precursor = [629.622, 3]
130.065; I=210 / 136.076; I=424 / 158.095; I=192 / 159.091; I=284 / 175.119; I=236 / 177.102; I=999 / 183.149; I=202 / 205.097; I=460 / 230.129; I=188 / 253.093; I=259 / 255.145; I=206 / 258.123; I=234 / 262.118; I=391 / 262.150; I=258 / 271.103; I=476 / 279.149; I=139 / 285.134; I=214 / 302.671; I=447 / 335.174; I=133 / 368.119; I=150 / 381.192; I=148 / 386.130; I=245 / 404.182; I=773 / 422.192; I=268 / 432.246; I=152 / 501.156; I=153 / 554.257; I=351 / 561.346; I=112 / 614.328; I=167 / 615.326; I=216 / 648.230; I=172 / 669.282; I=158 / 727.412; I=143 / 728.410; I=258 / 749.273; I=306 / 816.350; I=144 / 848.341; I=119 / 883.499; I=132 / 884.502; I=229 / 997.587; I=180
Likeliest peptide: HFHPLFEYFDYESR, probability 99%
Calculated mass: 1885.8424 Da; Intensity explained: 27%; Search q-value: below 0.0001; Species: Homo sapiens; Neutral mass: 1885.844 Da
Matched peaks: 404.182 b3-H2O | 136.076 Imm-Y | 554.257 y4 | 422.192 b3 | 262.150 y2 | 175.119 y1 | 285.134 b2 | 669.282 y5 | 816.350 y6

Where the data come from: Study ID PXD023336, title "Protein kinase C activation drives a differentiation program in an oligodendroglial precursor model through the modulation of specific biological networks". The sample was prepared from Homo sapiens. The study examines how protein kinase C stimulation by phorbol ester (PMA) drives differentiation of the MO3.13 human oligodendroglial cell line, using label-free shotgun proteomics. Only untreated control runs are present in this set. Sample conditions: strain: MO3.13 oligodendroglial cell line; material: cells; treatment: untreated control; medium: DMEM high glucose with 10% FBS. Enzyme used for proteolysis: trypsin. The fragmentation method was HCD, and the measurements were made on Q Exactive.